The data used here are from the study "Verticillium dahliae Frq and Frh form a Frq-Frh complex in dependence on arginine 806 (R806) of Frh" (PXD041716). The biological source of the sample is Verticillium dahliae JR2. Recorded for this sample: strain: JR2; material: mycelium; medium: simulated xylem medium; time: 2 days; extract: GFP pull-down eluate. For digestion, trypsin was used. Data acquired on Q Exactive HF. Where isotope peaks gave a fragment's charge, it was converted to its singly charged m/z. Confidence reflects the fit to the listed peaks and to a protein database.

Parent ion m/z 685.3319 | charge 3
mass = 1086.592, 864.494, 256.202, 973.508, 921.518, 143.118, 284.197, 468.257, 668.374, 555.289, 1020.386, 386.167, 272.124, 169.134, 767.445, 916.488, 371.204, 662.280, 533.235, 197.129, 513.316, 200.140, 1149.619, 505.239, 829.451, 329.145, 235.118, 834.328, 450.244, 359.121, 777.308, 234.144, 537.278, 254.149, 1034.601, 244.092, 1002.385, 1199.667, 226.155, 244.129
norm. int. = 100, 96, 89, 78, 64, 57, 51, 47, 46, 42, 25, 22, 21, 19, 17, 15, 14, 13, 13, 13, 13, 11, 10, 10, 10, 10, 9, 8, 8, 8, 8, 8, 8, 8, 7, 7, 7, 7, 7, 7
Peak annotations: internal-PV-CO 169.134, internal-PV 197.129, y2 234.144, internal-PH 235.118, internal-DGA 244.092, a2 244.129, internal-GPV 254.149, b2 272.124, b3 329.145, internal-DGAD 359.121, y3 371.204, b4 386.167, y4-H2O 450.244, y4 468.257, a5 505.239, b5 533.235, y5-H2O 537.278, y5 555.289, b6 662.280, y6 668.374, y7 767.445, b7 777.308, b8 834.328, y8 864.494, y9 921.518, b10-H2O 1002.385, b10 1020.386, y10 1034.601, y11 1149.619
Peptide matches:
  [Carbamidomethyl]-VDGGFEDGADLGPVISPHSK - leaning, 75%
  another sequence or form - doubtful, 25%